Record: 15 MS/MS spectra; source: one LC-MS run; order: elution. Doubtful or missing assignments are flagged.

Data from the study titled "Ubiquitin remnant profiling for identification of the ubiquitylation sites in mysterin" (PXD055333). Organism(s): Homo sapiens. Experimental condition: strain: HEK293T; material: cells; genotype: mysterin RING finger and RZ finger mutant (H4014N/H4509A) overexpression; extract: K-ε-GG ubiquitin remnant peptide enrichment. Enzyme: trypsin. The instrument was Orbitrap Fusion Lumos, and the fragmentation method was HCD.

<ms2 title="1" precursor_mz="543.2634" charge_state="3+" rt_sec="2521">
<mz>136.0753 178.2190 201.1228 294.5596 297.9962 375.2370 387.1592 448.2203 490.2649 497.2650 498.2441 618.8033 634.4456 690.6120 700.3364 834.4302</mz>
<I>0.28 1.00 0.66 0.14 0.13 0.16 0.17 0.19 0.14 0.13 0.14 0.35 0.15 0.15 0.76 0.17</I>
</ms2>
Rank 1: DLYK[GG]C[Carbamidomethyl]SEKDSIR (high)
Labelled peaks:
m/z 700.3364: y10++
m/z 201.1228: a2
m/z 618.8033: y9++
m/z 136.0753: imm. Y
m/z 834.4302: y7
m/z 375.2370: y3
m/z 490.2649: y4

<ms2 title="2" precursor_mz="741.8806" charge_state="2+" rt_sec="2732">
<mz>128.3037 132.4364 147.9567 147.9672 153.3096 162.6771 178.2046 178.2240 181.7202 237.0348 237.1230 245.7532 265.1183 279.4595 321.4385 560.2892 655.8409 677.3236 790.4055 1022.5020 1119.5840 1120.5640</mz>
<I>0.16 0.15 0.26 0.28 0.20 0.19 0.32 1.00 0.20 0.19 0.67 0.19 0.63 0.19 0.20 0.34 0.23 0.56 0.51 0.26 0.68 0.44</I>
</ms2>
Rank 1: TYVSK[GG]LNAETSR (high)
Labelled peaks:
m/z 1119.5840: y9
m/z 237.1230: a2
m/z 265.1183: b2
m/z 677.3236: y6
m/z 790.4055: y7
m/z 1120.5640: b9
m/z 560.2892: y9++

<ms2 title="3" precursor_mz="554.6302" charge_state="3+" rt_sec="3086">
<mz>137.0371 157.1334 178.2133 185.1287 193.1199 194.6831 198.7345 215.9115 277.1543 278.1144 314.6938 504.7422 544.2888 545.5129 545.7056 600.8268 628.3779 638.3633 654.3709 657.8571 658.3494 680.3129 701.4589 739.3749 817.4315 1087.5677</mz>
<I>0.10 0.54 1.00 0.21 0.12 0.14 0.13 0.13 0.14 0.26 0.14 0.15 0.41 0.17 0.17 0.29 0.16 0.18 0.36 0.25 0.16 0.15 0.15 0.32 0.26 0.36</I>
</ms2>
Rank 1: ALYNIGNVYHAK[GG]GK (moderate) or ALYNIGNVYHAKGK[GG] (very low)
The fragments leave the site open.
Labelled peaks under the best match:
m/z 157.1334: a2
m/z 544.2888: y9++
m/z 1087.5677: y9
m/z 654.3709: y5
m/z 739.3749: y12++
m/z 600.8268: y10++
m/z 817.4315: y6
m/z 278.1144: YN internal
m/z 657.8571: y11++
m/z 185.1287: b2
m/z 277.1543: LY internal

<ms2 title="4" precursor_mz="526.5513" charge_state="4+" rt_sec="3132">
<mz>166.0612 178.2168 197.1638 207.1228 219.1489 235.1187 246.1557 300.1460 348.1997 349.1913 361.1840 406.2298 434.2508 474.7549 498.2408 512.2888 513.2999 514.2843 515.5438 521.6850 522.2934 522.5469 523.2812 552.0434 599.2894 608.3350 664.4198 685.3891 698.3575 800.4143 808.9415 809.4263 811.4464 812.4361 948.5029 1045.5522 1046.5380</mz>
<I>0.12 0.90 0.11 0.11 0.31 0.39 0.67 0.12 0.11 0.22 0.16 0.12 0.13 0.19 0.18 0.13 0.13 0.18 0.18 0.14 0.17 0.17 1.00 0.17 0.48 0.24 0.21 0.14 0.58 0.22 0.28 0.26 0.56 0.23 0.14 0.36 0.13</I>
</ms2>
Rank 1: K[GG]IFVGTKGIPHLVTHDAR (low) or KIFVGTK[GG]GIPHLVTHDAR (low)
The fragments leave the site open.
Labelled peaks under the best match:
m/z 523.2812: y9++
m/z 246.1557: y2
m/z 698.3575: y6
m/z 811.4464: y7
m/z 599.2894: y5
m/z 235.1187: PH internal
m/z 1045.5522: y9
m/z 608.3350: y11++
m/z 349.1913: y9+++
m/z 474.7549: y8++
m/z 498.2408: y4
m/z 514.2843: y9-H2O++
m/z 522.2934: parent-NH3++++
m/z 522.5469: parent-NH3++++ iso1
m/z 361.1840: y3
m/z 948.5029: y8
m/z 406.2298: y7++
m/z 300.1460: y5++
m/z 207.1228: PH-CO internal

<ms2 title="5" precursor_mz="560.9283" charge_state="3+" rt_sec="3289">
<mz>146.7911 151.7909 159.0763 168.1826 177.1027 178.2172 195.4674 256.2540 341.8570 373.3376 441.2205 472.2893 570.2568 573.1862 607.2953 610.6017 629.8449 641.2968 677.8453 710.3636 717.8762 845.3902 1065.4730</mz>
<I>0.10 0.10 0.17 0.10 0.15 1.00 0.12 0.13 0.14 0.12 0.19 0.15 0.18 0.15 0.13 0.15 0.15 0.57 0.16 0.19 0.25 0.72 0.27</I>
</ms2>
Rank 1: TGQSK[GG]GYGFAEYMK (high)
Labelled peaks:
m/z 845.3902: y7
m/z 641.2968: y5
m/z 1065.4730: y9
m/z 441.2205: y3
m/z 570.2568: y4
m/z 159.0763: b2

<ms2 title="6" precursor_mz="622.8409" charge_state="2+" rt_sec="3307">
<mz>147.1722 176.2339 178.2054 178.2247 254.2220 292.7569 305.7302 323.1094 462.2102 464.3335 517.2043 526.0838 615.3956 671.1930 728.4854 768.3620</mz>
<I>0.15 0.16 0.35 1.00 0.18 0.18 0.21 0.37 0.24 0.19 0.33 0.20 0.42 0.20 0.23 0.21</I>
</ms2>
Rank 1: [Gln->pyro-Glu]-QGYGQIK[GG]VVR (low)
Labelled peaks:
m/z 615.3956: y4
m/z 517.2043: b5
m/z 728.4854: y5

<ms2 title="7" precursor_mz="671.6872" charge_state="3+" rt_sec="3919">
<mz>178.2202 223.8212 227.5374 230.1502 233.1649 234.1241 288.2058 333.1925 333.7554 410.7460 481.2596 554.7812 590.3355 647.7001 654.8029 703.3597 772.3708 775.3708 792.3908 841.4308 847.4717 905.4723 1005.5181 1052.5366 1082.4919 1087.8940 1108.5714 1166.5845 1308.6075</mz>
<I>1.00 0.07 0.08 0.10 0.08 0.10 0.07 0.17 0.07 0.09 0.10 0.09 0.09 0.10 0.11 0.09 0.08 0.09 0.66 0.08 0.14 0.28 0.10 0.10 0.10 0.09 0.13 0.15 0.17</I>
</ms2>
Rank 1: TKK[GG]DFINFISDKEWK (high) or TK[GG]KDFINFISDKEWK (very low)
The fragments leave the site open.
Labelled peaks under the best match:
m/z 792.3908: y6
m/z 905.4723: y7
m/z 333.1925: y2
m/z 1166.5845: y9
m/z 847.4717: b6
m/z 1108.5714: b8
m/z 481.2596: b7++
m/z 230.1502: b2
m/z 1052.5366: y8
m/z 775.3708: y6-NH3
m/z 590.3355: y4
m/z 703.3597: b11-H2O++

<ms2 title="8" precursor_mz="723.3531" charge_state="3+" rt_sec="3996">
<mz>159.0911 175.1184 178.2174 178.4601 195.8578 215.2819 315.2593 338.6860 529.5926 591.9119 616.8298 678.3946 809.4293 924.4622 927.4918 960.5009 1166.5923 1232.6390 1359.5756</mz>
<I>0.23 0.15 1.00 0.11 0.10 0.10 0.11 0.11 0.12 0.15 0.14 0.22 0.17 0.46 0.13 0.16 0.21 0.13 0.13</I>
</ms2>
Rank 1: WKDEDISQK[GG]DMYNIIR (high)
Labelled peaks:
m/z 924.4622: y7
m/z 159.0911: imm. W
m/z 678.3946: y5
m/z 1166.5923: y8
m/z 809.4293: y6
m/z 175.1184: y1

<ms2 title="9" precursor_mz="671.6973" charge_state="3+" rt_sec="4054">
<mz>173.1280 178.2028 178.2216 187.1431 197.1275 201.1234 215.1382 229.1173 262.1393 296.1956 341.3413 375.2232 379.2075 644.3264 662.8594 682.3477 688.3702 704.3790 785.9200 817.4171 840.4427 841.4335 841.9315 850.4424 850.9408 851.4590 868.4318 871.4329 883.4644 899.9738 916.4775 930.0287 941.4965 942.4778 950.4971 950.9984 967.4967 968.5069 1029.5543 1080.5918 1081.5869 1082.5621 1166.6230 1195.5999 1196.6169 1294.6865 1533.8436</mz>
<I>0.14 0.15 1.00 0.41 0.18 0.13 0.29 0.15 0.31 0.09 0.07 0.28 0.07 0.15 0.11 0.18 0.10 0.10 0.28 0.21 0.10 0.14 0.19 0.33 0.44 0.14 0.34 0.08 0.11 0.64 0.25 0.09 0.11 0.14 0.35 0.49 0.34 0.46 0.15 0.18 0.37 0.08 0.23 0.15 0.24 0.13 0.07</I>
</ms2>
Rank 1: ITVEYLQHIVEQK[GG]NGK (moderate) or ITVEYLQHIVEQKNGK[GG] (very low)
The fragments leave the site open.
Labelled peaks under the best match:
m/z 899.9738: y14++
m/z 950.9984: y15++ iso1
m/z 850.9408: y13++ iso1
m/z 187.1431: a2
m/z 950.4971: y15++
m/z 967.4967: b8-NH3
m/z 850.4424: y13++
m/z 215.1382: b2
m/z 785.9200: y12++
m/z 916.4775: y7
m/z 1166.6230: y9
m/z 817.4171: y6
m/z 841.9315: y13-NH3++
m/z 197.1275: b2-H2O
m/z 1029.5543: y8
m/z 229.1173: VE internal
m/z 841.4335: y13-H2O++
m/z 173.1280: TV-CO internal
m/z 201.1234: TV internal
m/z 1294.6865: y10
m/z 941.4965: y15-H2O++
m/z 704.3790: y11++
m/z 688.3702: y5
m/z 296.1956: b3-H2O
m/z 379.2075: LQH internal

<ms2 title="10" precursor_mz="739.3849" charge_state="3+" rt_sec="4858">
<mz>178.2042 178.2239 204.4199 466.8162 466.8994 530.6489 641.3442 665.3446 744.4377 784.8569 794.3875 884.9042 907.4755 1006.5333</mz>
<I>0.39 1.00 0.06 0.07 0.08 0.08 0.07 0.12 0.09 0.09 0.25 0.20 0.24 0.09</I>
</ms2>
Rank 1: LTGLHK[GG]MWEVLESTTQTK (low)
Labelled peaks:
m/z 794.3875: y7
m/z 907.4755: y8
m/z 665.3446: y6
m/z 1006.5333: y9

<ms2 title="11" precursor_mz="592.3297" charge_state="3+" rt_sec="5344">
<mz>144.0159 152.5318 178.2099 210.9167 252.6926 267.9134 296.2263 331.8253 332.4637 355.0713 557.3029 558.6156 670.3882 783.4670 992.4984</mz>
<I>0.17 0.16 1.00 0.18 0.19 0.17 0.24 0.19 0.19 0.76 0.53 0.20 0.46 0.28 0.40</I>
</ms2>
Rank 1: RTLADIIMEK[GG]LTEK (low) or RTLADIIMEKLTEK[GG] (very low)
The fragments leave the site open.
Labelled peaks under the best match:
m/z 557.3029: b5
m/z 670.3882: b6
m/z 992.4984: y7
m/z 783.4670: b7

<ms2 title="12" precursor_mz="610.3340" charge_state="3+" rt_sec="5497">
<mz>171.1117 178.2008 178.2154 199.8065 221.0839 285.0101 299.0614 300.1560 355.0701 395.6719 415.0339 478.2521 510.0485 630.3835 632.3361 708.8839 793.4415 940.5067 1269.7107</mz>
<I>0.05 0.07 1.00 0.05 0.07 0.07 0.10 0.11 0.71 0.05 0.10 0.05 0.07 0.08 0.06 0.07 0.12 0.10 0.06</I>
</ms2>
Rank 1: IGELFSK[GG]FYGELALK (high)
Labelled peaks:
m/z 793.4415: y7
m/z 300.1560: b3
m/z 940.5067: y8
m/z 630.3835: y6
m/z 708.8839: y11++
m/z 171.1117: b2

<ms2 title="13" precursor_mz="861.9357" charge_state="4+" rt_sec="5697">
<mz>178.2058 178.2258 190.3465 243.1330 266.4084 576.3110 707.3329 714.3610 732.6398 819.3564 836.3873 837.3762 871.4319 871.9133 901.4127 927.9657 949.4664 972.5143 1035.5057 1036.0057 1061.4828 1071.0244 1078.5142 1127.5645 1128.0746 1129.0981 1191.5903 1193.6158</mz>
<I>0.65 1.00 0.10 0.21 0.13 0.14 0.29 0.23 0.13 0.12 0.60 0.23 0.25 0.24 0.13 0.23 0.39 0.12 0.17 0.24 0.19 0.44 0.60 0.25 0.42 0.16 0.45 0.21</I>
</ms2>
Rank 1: IVK[GG]PNGEKPDEFESGISQALLELEMNSDLK (low) or IVKPNGEK[GG]PDEFESGISQALLELEMNSDLK (very low)
The fragments leave the site open.
Labelled peaks under the best match:
m/z 836.3873: y7
m/z 1078.5142: y9
m/z 1191.5903: y10
m/z 1071.0244: b19++
m/z 1128.0746: b20++ iso1
m/z 949.4664: y8
m/z 707.3329: y6
m/z 1127.5645: b20++
m/z 871.4319: b15++
m/z 1036.0057: b18++ iso1
m/z 714.3610: b19+++
m/z 927.9657: b16++
m/z 243.1330: LE internal
m/z 1061.4828: y9-NH3
m/z 1035.5057: b18++
m/z 819.3564: y7-NH3

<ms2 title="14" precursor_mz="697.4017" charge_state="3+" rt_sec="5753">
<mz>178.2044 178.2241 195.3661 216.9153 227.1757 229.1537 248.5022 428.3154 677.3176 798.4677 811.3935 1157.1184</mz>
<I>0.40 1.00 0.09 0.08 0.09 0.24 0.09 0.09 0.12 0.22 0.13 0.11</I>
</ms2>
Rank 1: LIVIGFISGYQTPTGLSPVK (low)
Labelled peaks:
m/z 229.1537: y2-NH3
m/z 798.4677: y8
m/z 227.1757: b2

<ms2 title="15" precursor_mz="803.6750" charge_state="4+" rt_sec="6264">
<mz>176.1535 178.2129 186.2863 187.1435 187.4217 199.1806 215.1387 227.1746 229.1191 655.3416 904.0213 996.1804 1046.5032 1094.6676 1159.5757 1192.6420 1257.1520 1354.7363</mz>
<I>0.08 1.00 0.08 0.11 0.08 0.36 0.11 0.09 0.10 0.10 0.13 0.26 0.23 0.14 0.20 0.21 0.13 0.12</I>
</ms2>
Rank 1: LLGMGDIEGLIDKVNELK[GG]LDDNEALIEK (low) or LLGMGDIEGLIDK[GG]VNELKLDDNEALIEK (very low)
The fragments leave the site open.
Labelled peaks under the best match:
m/z 199.1806: a2
m/z 1046.5032: y9
m/z 1159.5757: y10
m/z 227.1746: b2